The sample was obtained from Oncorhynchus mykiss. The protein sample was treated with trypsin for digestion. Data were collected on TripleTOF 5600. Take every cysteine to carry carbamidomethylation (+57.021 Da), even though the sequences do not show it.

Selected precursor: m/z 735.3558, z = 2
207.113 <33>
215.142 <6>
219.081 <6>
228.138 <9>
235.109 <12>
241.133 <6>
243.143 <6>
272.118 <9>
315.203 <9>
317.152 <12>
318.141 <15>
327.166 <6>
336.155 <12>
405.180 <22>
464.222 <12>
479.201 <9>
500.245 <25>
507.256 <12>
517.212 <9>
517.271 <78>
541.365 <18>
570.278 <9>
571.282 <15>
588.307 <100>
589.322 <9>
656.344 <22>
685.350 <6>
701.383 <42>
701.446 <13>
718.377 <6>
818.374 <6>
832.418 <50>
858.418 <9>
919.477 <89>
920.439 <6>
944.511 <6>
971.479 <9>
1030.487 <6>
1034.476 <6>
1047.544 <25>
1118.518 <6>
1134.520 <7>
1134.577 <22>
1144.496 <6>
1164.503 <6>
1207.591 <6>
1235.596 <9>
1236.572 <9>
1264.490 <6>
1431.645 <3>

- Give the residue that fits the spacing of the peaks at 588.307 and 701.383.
  A difference of 113.076 is observed; it matches leucine or isoleucine (L/I), residue mass 113.084.

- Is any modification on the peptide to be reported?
  No modification to report.

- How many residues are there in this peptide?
  14 residues.

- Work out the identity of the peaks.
  y5 at 517.271; y6 +A at 588.307; y7 +I at 701.383; y9 +SM at 919.477; y10 +Q at 1047.544; y11 +S at 1134.577; y12 +T at 1235.596; b2 +SF at 235.109; b3 +T at 336.155; y5-NH3 at 500.245; y6-NH3 at 571.282; y10-NH3 at 1030.487; b3-H2O at 318.141; b4-H2O at 405.180; a2 at 207.113; int(SM) at 219.081

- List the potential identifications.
  1. SFTSQSMIAPGSTR (prob. 0.99)

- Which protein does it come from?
  Type II keratin E3 (E3, Q8JFG4), residues 26 to 39; the same sequence is also encoded elsewhere (other genes: 2).

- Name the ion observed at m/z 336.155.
  The peak at m/z 336.155 is assigned to b3, which represents the first 3 residues (SFT), charge 1+.